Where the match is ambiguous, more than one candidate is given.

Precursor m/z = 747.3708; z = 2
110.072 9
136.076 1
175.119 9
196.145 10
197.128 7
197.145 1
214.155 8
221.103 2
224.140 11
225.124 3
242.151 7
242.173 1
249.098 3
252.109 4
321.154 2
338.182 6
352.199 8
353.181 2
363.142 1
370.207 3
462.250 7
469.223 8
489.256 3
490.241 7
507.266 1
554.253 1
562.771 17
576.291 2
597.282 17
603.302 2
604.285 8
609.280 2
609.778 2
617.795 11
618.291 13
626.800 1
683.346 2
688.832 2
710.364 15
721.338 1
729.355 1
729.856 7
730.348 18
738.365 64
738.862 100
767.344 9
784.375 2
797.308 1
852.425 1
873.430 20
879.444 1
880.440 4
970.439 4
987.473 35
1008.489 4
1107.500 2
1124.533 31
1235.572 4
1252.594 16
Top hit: QLQHNYIQMYR (99%)
Elemental formula: C66H100N20O18S; Calculated mass: 1492.7245 Da; Matched intensity: 85%; Backbone bonds with an ion: 10 of 10; Protein match: Leucine zipper putative tumor suppressor 2 (LZTS2, Q9BRK4); Protein's organism: Homo sapiens; Observed mass: 1492.727 Da
Ions assigned:
  175.12 y1
  338.18 y2
  469.22 y3
  597.28 y4
  710.36 y5
  873.43 y6
  987.47 y7
  1124.53 y8
  562.77 y8(2+)
  1252.59 y9
  626.80 y9(2+)
  683.35 y10(2+)
  242.15 b2
  370.21 b3
  507.27 b4
  784.38 b6
  321.15 y2-17
  970.44 y7-17
  1107.50 y8-17
  554.25 y8-17(2+)
  1235.57 y9-17
  618.29 y9-17(2+)
  224.14 b2-18
  225.12 b2-17
  352.20 b3-18
  353.18 b3-17
  489.26 b4-18
  490.24 b4-17
  603.30 b5-18
  604.29 b5-17
  767.34 b6-17
  879.44 b7-18
  880.44 b7-17
  1008.49 b8-17
  214.16 a2
  738.37 precursor-18(2+)
  738.86 precursor-17(2+)
  252.11 int. HN
  110.07 immonium H
  136.08 immonium Y

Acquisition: The sample was sourced from Homo sapiens. Digestion was done with trypsin. Fragmentation: HCD.